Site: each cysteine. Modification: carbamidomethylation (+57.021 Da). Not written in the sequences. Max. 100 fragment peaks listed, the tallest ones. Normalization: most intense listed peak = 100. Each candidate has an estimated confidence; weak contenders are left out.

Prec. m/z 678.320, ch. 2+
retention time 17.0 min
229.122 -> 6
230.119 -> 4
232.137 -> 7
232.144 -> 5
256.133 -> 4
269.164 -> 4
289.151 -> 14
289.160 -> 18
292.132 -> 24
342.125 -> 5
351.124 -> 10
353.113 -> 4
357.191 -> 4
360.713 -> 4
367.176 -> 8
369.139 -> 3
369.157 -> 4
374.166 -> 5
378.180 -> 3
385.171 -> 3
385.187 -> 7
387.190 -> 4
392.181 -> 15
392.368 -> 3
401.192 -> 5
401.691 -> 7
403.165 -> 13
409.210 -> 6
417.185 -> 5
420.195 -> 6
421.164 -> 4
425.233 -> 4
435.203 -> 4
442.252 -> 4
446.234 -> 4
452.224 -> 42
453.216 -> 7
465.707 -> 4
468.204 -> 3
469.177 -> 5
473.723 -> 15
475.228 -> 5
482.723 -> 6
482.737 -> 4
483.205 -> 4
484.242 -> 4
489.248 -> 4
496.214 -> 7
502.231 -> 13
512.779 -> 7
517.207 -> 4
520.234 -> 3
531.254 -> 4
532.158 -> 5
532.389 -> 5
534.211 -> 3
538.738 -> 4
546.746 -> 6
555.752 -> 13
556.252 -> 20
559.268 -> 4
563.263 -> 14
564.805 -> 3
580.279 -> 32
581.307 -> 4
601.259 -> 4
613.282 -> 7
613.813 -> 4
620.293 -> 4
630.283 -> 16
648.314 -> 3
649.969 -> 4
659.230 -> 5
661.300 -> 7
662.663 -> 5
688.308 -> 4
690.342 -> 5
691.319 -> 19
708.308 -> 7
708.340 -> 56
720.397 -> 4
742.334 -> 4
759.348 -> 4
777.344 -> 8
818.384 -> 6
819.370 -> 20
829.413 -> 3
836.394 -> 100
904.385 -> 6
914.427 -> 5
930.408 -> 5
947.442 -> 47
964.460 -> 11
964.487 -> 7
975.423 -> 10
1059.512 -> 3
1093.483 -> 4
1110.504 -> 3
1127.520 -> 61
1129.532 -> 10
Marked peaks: y2 232.137, y3 289.160, y4 452.224, y5 580.279, y6 708.340, y7 836.394, y8 964.460, y8(2+) 482.737, y9 1127.520, b2 229.122, b3 392.181, b4 520.234, y4-NH3 435.203, y5-NH3 563.263, y6-NH3 691.319, y7-NH3 819.370, y8-NH3 947.442, y9-NH3 1110.504, y9-NH3(2+) 555.752, b3-H2O 374.166, b4-H2O 502.231, b5-H2O 630.283
Proposed peptides:
1) EVYQQQQYGGR - 0.99
PTMs: none; Monoisotopic mass: 1354.6266 Da; Matched intensity: 53%; Backbone bonds with an ion: 8 of 10; Stretches of unproven order: E1-V2, G10-R11

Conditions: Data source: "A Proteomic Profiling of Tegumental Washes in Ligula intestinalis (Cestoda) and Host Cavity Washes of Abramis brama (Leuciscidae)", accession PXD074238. The sample: extract: PBS wash with protease inhibitors. The protein sample was treated with trypsin for digestion. Acquisition was done on timsTOF Pro.